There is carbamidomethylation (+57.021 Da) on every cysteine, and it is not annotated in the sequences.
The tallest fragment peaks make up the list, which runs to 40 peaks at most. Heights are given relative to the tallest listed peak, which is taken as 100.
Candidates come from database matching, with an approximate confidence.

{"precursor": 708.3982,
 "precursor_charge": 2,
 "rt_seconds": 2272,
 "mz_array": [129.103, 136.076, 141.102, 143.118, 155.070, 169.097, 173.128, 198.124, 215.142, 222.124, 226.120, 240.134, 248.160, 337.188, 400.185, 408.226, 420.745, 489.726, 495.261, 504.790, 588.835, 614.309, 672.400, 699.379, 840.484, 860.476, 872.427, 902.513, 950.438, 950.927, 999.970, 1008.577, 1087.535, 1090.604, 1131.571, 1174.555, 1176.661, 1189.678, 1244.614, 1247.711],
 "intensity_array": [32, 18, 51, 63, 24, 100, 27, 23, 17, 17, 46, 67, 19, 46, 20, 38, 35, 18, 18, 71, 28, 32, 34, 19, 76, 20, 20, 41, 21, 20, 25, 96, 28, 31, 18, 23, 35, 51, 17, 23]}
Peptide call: APAPAPAPAPVVETK
Conf.: secure, 99%
Mods: none
Calculated monoisotopic mass: 1414.7820 Da
Error: -0.1 ppm
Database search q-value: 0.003
Precursor neutral mass: 1414.782 Da
Termini: one end was not made by the enzyme
Order not fixed by the main ion series: A1-P2, P6-A7, P8-A9, P10-E13, T14-K15
Labelled peaks:
m/z 248.160: y2
m/z 672.400: y6
m/z 840.484: y8
m/z 420.745: y8^2
m/z 1008.577: y10
m/z 504.790: y10^2
m/z 1176.661: y12
m/z 588.835: y12^2
m/z 1247.711: y13
m/z 169.097: b2
m/z 240.134: b3
m/z 337.188: b4
m/z 408.226: b5
m/z 129.103: y1-H2O
m/z 222.124: b3-H2O
m/z 141.102: a2

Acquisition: Proteins were subjected to digestion with trypsin. Instrument and fragmentation method: LTQ Orbitrap Elite, HCD.